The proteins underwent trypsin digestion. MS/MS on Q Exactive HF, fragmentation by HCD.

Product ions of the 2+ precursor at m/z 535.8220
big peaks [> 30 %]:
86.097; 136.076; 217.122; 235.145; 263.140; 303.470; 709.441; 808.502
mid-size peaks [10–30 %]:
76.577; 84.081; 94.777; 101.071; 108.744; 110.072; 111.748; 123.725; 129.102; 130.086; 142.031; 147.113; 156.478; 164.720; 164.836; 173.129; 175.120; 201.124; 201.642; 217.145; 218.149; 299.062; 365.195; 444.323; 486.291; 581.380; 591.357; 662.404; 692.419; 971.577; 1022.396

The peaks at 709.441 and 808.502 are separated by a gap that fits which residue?
Peak-to-peak difference 99.061; matches valine (V), residue mass 99.068.

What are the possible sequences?
VYVQHLIAK (confidence 99%)

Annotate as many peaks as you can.
imm. K-NH3 84.081, imm. L/I 86.097, imm. Q 101.071, imm. H 110.072, y1-H2O 129.102, y1-NH3 130.086, imm. Y 136.076, y1 147.113, y2-NH3 201.124, y2 218.149, a2 235.145, b2 263.140, internal VQH 365.195, y4 444.323, y8++ 486.291, y5 581.380, y6-NH3 692.419, y6 709.441, y7 808.502, y8 971.577

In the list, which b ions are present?
b2.

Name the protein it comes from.
NADPH-dependent diflavin oxidoreductase 1 (CG13667-RB, D0IQG3), residues 515 to 523; number of other genes with the same peptide: 2.